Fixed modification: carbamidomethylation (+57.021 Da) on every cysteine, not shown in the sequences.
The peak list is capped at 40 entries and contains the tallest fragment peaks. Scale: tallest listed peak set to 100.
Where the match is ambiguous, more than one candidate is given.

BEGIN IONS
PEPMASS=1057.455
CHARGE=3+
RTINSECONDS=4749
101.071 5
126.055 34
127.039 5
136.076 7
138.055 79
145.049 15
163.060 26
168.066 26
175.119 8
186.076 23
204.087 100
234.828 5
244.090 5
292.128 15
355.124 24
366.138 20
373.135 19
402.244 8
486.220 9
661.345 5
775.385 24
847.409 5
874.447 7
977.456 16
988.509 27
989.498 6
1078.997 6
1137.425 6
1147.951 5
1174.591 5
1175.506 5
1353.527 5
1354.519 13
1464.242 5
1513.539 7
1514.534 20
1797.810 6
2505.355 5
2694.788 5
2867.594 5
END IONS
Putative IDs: {"YQTLN(HexNAc2Hex5)CSVNVNCVNIR": "high, 90%"}
PTMs: an N-glycan of composition HexNAc2Hex5 on N5
Formula: C126H208N28O62S2
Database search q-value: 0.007
Organism: Homo sapiens
Order not shown by the fragments: Y1-Q2, T3-C6, S7-V8, C12-V13, N14-I15
Fragment annotation:
- 175.119: y1 +R
- 402.244: y3 +NI
- 661.345: y5 +CV
- 775.385: y6 +N
- 874.447: y7 +V
- 988.509: y8 +N
- 1174.591: y10 +SV
- 292.128: b2 +YQ
- 138.055: ox HexNAc fragment
- 168.066: ox HexNAc-2H2O
- 186.076: ox HexNAc-H2O
- 204.087: ox HexNAc
- 366.138: ox HexHexNAc
- 977.456: Y0++
- 1078.997: Y1++
- 101.071: imm Q
- 136.076: imm Y

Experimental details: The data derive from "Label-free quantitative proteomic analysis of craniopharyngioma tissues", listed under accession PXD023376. This one is from Homo sapiens. Protease: trypsin. Instrument: Q Exactive Plus, HCD.